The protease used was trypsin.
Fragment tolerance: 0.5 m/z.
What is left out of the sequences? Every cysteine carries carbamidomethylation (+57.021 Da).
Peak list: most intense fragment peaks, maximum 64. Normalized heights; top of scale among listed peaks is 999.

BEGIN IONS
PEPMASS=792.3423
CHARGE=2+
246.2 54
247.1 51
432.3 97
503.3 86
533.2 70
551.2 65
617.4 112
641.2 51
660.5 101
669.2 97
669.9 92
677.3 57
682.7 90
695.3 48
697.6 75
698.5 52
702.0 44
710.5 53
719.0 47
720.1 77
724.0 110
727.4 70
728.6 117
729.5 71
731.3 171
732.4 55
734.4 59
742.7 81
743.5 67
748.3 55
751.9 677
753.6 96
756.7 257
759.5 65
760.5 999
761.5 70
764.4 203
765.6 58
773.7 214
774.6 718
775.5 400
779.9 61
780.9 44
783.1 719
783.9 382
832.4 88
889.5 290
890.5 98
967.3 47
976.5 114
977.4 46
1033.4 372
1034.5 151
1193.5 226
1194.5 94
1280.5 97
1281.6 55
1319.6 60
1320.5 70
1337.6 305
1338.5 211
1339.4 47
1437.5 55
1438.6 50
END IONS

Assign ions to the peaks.
- y2 +VK, 246.2
- y4 +GE, 432.3
- y5 +A, 503.3
- y6 +N, 617.4
- y7 +N, 731.3
- y8 +T, 832.4
- y9 +G, 889.5
- y10 +S, 976.5
- y11 +G, 1033.4
- y12 +C, 1193.5
- y13 +S, 1280.5
- y14 +G, 1337.6
- y14++, 669.2
- y15++ +V, 719.0
- b2 +M(ox)V, 247.1
- b5 +GSC, 551.2
- b7 +GS, 695.3
- b10 +GTN, 967.3
- b15, 1437.5
- y14-H2O, 1319.6
- y14-H2O++, 660.5
- b5-H2O, 533.2
- b7-H2O, 677.3
- parent-H2O++, 783.1
- y7 isotope, 732.4
- y9 isotope, 890.5
- y10 isotope, 977.4
- y11 isotope, 1034.5
- y12 isotope, 1194.5
- y13 isotope, 1281.6
- b15 isotope, 1438.6

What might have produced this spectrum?
  M(ox)VGSCGSGTNNAGEVK - 99%